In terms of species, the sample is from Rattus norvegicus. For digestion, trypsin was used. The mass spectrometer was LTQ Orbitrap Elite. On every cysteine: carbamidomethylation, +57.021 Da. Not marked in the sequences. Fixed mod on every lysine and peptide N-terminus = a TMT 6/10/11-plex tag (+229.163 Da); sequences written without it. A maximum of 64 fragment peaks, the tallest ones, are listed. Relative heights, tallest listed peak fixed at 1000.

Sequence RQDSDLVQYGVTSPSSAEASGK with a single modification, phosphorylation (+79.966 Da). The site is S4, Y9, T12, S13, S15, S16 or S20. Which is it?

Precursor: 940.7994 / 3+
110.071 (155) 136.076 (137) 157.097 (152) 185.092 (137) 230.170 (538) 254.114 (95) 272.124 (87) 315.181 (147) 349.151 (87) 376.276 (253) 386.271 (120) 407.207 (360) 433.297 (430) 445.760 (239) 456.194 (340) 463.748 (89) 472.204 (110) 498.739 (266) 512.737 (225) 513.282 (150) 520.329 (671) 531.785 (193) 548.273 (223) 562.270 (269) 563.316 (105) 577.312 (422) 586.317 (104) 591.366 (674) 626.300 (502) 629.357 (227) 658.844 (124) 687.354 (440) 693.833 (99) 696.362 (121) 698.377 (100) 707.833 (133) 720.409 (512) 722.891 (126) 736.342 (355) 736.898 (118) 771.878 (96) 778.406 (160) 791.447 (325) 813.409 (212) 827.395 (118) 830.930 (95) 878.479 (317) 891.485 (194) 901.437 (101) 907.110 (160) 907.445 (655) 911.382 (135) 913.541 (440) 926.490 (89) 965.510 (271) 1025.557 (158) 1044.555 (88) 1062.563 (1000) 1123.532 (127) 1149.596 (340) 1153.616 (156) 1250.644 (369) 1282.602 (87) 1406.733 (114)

ion(s): b5++ at 456.194, b7++ at 562.270 and b8++ at 626.300 | fits: S4 | does not fit: Y9. The signal assigned to b8++ at 626.300, b10++ at 736.342 and y11+ at 1250.644 is compatible with S4 and not with T12. Placement on S4 fits b8++ at 626.300, b10++ at 736.342 and y11+ at 1250.644; placement on S13 does not. The modification is on S4: RQDS(+79.97)DLVQYGVTSPSSAEASGK.

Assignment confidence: confident
Assignments: 376.276: y1+, 433.297: y2+, 520.329: y3+, 591.366: y4+, 720.409: y5+, 791.447: y6+, 878.479: y7+, 965.510: y8+, 1062.563: y9+, 531.785: y9++, 1149.596: y10+, 1250.644: y11+, 1406.733: y13+, 386.271: b1+, 629.357: b3+, 315.181: b3++, 911.382: b5+, 456.194: b5++, 512.737: b6++, 1123.532: b7+, 562.270: b7++, 626.300: b8++, 707.833: b9++, 736.342: b10++, 1044.555: y9-H2O+, 698.377: b4-H3PO4+, 813.409: b5-H3PO4+, 407.207: b5-H3PO4++, 926.490: b6-H3PO4+, 463.748: b6-H3PO4++, 1025.557: b7-H3PO4+, 513.282: b7-H3PO4++, 1153.616: b8-H3PO4+, 577.312: b8-H3PO4++, 658.844: b9-H3PO4++, 687.354: b10-H3PO4++, 827.395: b12-H2O++, 830.930: b13-H3PO4++, 157.097: int GV, 185.092: int SP, 254.114: int SPS-H2O, 272.124: int SPS, 349.151: int QYG, 472.204: int PSSAE, 136.076: imm. Y, 230.170: tag ion